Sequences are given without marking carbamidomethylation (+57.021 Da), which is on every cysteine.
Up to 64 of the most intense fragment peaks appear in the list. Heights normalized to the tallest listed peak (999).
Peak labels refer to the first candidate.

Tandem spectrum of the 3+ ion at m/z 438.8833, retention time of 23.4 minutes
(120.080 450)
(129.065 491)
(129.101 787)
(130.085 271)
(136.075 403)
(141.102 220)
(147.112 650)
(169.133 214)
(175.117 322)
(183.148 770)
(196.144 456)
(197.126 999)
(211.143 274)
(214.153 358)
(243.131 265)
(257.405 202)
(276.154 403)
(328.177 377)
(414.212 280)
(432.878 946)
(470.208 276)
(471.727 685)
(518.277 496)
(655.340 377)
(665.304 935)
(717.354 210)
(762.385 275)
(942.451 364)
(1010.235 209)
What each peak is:
147.112  y1
276.154  y2
518.277  y4
655.340  y5
328.177  y5 2+
414.212  y7 2+
942.451  y8
471.727  y8 2+
129.101  y1-H2O
130.085  y1-NH3
470.208  b4-H2O
214.153  a2
432.878  parent-H2O 3+
243.131  internal IE
Leading candidate: QIMDATHIEEK
Conf.: 0.99
PTMs: none
Formula: C55H91N15O20S
Calculated monoisotopic mass: 1313.6286 Da
Error: -0.4 ppm
Matched intensity: 50%
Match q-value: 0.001
Observed mass: 1313.628 Da
Order taken from the database: Q1-M3, A5-T6, I8-E9

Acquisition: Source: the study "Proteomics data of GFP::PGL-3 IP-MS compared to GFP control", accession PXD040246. Organism: Caenorhabditis elegans. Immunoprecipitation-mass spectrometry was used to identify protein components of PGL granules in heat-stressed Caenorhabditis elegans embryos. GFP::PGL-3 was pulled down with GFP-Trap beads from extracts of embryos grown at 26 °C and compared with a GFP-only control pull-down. Sample conditions: material: embryos; treatment: heat stress (26 °C); extract: GFP-Trap immunoprecipitation. Digestion was done with trypsin. Fragment spectra were generated by HCD and measured on Orbitrap Exploris 480.